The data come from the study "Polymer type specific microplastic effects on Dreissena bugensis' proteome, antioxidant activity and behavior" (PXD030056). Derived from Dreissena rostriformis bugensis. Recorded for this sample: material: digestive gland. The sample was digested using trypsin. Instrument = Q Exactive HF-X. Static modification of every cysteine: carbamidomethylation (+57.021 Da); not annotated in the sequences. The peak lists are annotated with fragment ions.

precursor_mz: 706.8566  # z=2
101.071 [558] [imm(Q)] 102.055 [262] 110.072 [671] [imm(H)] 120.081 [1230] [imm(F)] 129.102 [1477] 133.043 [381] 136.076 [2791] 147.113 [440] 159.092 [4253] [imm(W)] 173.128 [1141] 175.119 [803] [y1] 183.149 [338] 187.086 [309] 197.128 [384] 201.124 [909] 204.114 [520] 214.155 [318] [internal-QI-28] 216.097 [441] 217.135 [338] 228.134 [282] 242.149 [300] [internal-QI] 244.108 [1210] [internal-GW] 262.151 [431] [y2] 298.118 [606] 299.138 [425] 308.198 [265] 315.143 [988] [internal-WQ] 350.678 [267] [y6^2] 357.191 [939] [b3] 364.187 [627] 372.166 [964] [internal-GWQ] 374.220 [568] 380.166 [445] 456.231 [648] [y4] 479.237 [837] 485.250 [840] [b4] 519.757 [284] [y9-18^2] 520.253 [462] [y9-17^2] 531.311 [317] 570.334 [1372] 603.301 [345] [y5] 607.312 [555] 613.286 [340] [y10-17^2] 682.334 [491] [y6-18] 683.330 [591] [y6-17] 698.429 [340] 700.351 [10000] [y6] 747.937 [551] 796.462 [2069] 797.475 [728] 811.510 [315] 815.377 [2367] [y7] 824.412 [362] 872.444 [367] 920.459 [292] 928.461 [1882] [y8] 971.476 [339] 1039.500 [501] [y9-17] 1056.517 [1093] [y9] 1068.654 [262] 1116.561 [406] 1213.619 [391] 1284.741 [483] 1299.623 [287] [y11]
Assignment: IGWQIDPFGHSR
Match confidence: 0.99
Monoisotopic mass: 1411.6997 Da | Precursor error: -0.7 ppm | Cleavages seen: 9 of 11 | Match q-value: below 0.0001 | From protein: alpha-mannosidase (DPMN_035724, A0A9D4M9P2) | Precursor neutral mass: 1411.699 Da